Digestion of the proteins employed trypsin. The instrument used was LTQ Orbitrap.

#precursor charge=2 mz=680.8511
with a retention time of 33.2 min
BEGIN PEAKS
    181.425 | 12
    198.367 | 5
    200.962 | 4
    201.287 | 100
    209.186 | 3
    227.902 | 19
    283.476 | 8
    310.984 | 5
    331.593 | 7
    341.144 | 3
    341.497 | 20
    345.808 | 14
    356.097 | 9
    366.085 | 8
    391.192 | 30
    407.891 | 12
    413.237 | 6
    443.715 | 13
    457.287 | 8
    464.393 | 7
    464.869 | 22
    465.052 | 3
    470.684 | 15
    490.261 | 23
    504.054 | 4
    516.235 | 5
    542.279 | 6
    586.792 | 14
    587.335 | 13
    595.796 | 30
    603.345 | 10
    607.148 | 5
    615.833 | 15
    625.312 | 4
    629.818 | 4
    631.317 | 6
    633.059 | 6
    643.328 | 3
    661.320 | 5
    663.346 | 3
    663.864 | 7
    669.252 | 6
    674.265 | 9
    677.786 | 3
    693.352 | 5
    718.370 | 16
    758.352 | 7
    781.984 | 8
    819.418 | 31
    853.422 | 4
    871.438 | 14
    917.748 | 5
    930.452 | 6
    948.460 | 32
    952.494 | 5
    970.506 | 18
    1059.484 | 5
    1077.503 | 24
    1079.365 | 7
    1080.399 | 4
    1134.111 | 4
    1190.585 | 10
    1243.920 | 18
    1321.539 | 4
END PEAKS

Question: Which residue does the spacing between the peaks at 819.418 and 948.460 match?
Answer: They sit 129.042 apart, and that matches glutamate (E) (residue mass 129.043).

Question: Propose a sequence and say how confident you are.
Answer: VALQ(deam)ETDIVSQ(deam)R, high

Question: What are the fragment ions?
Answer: 391.192 (y3), 413.237 (b4), 490.261 (y4), 542.279 (b5), 586.792 (y10-18^2), 595.796 (y10^2), 603.345 (y5), 625.312 (b6-18), 631.317 (y11^2), 643.328 (b6), 718.370 (y6), 758.352 (b7), 819.418 (y7), 853.422 (b8-18), 871.438 (b8), 930.452 (y8-18), 948.460 (y8), 952.494 (b9-18), 970.506 (b9), 1059.484 (y9-18), 1077.503 (y9), 1190.585 (y10)

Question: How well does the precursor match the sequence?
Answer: The calculated m/z is 680.8514, so the error is -0.4 ppm.

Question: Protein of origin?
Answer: Uncharacterized protein (A0A8R1WJ24), residues 19 to 30.

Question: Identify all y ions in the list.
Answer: y3, y4, y5, y6, y7, y8, y9, y10 and y11.

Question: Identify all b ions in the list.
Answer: b4, b5, b6, b7, b8 and b9.